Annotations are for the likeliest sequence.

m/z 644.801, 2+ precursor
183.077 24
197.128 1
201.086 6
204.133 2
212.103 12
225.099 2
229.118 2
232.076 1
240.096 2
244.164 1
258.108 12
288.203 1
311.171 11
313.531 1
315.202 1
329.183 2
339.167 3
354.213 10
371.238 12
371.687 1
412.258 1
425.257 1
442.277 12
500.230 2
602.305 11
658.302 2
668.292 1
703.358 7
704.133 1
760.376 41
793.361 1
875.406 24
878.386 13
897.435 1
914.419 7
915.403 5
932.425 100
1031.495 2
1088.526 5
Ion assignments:
371.24 → y3 +PVR
442.28 → y4 +A
602.31 → y5 +C[Carbamidomethyl]
703.36 → y6 +T
760.38 → y7 +G
875.41 → y8 +N[Deamidated]
932.43 → y9 +G
1031.50 → y10 +V
1088.53 → y11 +G
201.09 → b2 +EA
258.11 → b3 +G
354.21 → y3-17
425.26 → y4-17
371.69 → y7-18^2
914.42 → y9-18
915.40 → y9-17
183.08 → b2-18
240.10 → b3-18
339.17 → b4-18
197.13 → PV internal
232.08 → C[Carbamidomethyl]A internal
Likeliest peptide: EAGVGN[Deamidated]GTC[Carbamidomethyl]APVR
Match confidence: firm
Molecular formula: C51H85N17O20S
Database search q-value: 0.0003
Taxon: Homo sapiens
Order not fixed by the main ion series: E1-A2, P11-R13

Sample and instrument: Origin (species): Homo sapiens. Sample conditions: strain: SupT1; material: whole-cell lysate; dataset: whole-cell proteome. The digesting enzyme was trypsin. The instrument used was Q Exactive. These are deconvoluted peaks, so an ion of higher charge, the precursor included, can appear at its 1+ m/z.